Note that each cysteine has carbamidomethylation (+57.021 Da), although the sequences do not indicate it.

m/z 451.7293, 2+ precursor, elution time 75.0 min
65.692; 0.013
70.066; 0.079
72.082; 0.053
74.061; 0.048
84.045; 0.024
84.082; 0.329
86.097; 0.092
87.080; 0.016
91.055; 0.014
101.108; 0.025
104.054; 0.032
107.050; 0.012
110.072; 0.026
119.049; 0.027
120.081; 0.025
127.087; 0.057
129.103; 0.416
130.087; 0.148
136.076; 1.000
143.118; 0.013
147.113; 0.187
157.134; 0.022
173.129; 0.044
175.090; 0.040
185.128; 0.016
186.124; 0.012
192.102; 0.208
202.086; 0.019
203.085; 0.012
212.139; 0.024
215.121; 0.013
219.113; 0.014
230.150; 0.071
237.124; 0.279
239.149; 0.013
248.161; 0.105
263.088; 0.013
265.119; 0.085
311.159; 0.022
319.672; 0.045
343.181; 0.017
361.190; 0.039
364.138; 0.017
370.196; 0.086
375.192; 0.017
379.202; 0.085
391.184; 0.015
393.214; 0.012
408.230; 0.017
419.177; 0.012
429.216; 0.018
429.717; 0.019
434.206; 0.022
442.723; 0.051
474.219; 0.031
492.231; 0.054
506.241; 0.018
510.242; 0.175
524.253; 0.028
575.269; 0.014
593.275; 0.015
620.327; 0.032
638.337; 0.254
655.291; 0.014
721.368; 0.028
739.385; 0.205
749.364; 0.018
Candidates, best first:
1. YTKMMTK, 99%
Mods: none; Molecular formula: C39H67N9O11S2; Monoisotopic mass: 901.4401 Da; Matched intensity: 78%; Bonds covered: 6 of 6; Protein match: Glucose-6-phosphate 1-dehydrogenase (G6PD, P11413); Order not shown by the fragments: none
Peak annotations:
74.061	imm(T)
84.082	imm(K-NH3)
101.108	imm(K)
104.054	imm(M)
129.103	y1-H2O+
130.087	y1-NH3+
136.076	imm(Y)
147.113	y1+
230.150	y2-H2O+
237.124	a2+
248.161	y2+
263.088	int. MM
265.119	b2+
311.159	y5-NH3++
319.672	y5++
361.190	y3-H2O+
364.138	int. MMT
370.196	y6++
379.202	y3+
391.184	int. KMM
393.214	b3+
442.723	precursor-H2O++
492.231	y4-H2O+
506.241	b4-H2O+
510.242	y4+
524.253	b4+
620.327	y5-H2O+
638.337	y5+
655.291	b5+
721.368	y6-H2O+
739.385	y6+

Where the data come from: Origin (species): Homo sapiens. Recorded for this sample: material: glioblastoma cell line cells. Fragmented by HCD.